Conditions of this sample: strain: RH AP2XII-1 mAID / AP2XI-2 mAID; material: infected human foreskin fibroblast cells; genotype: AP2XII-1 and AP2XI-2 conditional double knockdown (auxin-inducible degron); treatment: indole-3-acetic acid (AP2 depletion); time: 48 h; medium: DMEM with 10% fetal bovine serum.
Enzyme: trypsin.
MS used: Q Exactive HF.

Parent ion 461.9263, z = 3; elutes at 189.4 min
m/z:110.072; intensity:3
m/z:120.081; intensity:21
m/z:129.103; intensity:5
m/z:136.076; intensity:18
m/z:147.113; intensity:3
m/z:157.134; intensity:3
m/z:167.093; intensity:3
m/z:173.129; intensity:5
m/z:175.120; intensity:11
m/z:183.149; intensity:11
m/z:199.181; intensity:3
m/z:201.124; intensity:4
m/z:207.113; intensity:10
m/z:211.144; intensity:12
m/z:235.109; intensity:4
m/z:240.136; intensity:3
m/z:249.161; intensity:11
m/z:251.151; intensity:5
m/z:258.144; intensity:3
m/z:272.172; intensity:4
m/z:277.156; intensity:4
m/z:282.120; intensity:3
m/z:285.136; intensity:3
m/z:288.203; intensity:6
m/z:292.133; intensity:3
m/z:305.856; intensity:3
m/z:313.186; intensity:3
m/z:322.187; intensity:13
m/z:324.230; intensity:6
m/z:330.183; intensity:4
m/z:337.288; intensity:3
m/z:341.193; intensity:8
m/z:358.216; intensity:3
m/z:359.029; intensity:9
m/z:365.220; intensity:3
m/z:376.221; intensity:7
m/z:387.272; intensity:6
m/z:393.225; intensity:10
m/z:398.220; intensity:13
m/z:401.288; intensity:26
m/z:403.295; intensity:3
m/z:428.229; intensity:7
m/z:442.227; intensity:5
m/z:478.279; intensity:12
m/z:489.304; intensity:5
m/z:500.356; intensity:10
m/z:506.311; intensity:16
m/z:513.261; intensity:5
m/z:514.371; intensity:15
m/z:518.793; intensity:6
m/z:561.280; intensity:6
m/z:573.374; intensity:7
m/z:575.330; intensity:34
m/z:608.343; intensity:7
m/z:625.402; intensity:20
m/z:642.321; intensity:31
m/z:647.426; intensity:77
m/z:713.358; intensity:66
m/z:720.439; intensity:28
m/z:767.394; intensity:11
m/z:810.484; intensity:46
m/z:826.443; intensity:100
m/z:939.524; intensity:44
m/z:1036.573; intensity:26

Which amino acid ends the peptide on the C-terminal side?
That is lysine (K).

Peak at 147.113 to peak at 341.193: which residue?
Subtraction gives 194.080, which matches the residue mass of histidine (H) with carbamidomethylation (194.080).

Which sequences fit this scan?
ISFPLLADVSH(+57.02)K, 0.90

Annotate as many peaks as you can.
147.113 [y1 +K] | 341.193 [y2 +H(+57.02)] | 428.229 [y3 +S] | 642.321 [y5 +DV] | 713.358 [y6 +A] | 826.443 [y7 +L] | 939.524 [y8 +L] | 1036.573 [y9 +P] | 518.793 [y9 2+] | 201.124 [b2 +IS] | 129.103 [y1-H2O] | 330.183 [b3-H2O] | 173.129 [a2] | 324.230 [internal PLL] | 358.216 [internal FPL] | 110.072 [imm H] | 120.081 [imm F]